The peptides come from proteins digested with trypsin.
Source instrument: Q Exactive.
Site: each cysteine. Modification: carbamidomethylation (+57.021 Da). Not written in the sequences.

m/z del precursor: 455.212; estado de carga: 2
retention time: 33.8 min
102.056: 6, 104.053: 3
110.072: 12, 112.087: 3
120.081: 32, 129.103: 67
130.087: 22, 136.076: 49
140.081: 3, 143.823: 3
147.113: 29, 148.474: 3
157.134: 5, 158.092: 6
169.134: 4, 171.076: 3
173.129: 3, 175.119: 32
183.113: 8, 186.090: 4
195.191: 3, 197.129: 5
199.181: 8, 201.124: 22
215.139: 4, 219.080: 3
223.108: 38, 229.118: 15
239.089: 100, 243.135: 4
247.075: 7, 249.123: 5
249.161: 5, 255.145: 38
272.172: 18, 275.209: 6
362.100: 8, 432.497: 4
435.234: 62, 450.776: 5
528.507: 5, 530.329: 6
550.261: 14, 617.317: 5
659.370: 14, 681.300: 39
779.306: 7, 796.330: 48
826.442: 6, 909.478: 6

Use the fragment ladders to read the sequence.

Precursor m/z 455.212 at 2+ works out to 908.409 Da neutral mass.

The y series goes from the C-terminus, and its starting value is water plus a proton (19.018):
y1 175.119: +156.101 = R
y2 272.172: +97.053 = P
y3 435.234: +163.062 = Y
y4 550.261: +115.027 = D
y5 681.300: +131.039 = M
y6 796.330: +115.030 = D
The whole peptide (MH+) lies 113.09 above the last y ion, matching L/I

Matched peptide: IDMDYPR. Calculated mass: 908.406 Da. These steps cannot tell L from I.

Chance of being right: 99%
Identified fragments: 104.053 is Imm-M, 112.087 is Imm-R-17, 136.076 is Imm-Y, 158.092 is y1-17, 175.119 is y1, 201.124 is a2, 219.080 is int. DM-28, 229.118 is b2, 247.075 is int. DM, 255.145 is y2-17, 272.172 is y2, 362.100 is int. DMD, 435.234 is y3, 550.261 is y4, 681.300 is y5, 779.306 is y6-17, 796.330 is y6